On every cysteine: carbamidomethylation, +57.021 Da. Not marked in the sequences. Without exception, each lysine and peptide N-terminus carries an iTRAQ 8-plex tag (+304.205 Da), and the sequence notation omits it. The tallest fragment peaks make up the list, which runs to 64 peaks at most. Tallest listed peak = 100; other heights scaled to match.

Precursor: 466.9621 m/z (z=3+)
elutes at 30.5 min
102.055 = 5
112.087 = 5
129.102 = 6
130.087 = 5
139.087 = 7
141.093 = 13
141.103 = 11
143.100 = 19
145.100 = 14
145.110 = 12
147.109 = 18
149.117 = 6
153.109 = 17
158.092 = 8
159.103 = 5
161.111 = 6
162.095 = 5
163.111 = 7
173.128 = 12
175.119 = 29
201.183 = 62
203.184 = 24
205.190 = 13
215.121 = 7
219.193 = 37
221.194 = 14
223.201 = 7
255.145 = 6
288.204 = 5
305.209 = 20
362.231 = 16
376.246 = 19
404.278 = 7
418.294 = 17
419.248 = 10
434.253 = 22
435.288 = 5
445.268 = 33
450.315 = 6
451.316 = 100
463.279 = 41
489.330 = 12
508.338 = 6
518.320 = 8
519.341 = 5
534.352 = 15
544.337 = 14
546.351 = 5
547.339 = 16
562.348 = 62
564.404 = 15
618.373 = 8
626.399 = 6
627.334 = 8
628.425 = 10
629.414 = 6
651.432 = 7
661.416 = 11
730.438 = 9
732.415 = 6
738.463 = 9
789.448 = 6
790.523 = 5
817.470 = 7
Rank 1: GTVVSSIK
How sure: secure
Molecular formula: C48[13C]14H111N15[15N]2O18
Theoretical neutral mass: 1397.8703 Da
Cleavages seen: 7 of 7
Source protein: Synaptopodin-2 (SYNPO2, Q9UMS6)
Protein positions: 800-807
Protein's organism: Homo sapiens
Peaks accounted for:
mz,ion
451.316,y(1)
562.348,b(3)
463.279,b(2)
445.268,b(2)-H2O
305.209,tag ion
362.231,b(1)
564.404,y(2)
534.352,a(3)
544.337,b(3)-H2O
661.416,b(4)
730.438,b(5)-H2O
738.463,y(4)
817.470,b(6)-H2O
651.432,y(3)
435.288,a(2)

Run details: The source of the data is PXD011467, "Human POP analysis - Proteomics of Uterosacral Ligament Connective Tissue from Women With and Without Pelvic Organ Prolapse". The sample was prepared from Homo sapiens. Sample conditions: material: uterosacral ligament connective tissue. Proteolysis was carried out with trypsin. MS instrument: Q Exactive.